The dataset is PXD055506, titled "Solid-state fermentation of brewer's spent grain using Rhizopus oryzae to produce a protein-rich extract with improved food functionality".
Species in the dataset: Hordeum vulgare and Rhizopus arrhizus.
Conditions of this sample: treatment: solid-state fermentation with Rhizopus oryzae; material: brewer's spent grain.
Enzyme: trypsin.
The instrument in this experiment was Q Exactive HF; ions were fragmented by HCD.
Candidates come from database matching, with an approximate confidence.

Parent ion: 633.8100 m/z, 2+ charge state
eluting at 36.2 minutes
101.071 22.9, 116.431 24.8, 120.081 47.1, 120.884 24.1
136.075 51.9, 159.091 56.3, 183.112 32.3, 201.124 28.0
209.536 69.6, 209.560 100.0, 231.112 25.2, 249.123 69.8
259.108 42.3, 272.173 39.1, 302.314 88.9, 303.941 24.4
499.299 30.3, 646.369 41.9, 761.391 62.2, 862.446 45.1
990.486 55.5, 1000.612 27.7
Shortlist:
* EFGATDFINPR (firm)
Molecular formula: C57H83N15O18
Calculated mass: 1265.6041 Da
Error: +1.1 ppm
Intensity explained: 43%
Precursor neutral mass: 1265.605 Da
Order not fixed by the main ion series: E1-F2, G3-A4, I8-N9, P10-R11
Peaks accounted for: 272.173 y2, 499.299 y4, 646.369 y5, 761.391 y6, 862.446 y7, 990.486 y9, 259.108 b2-H2O, 249.123 a2, 120.081 imm. F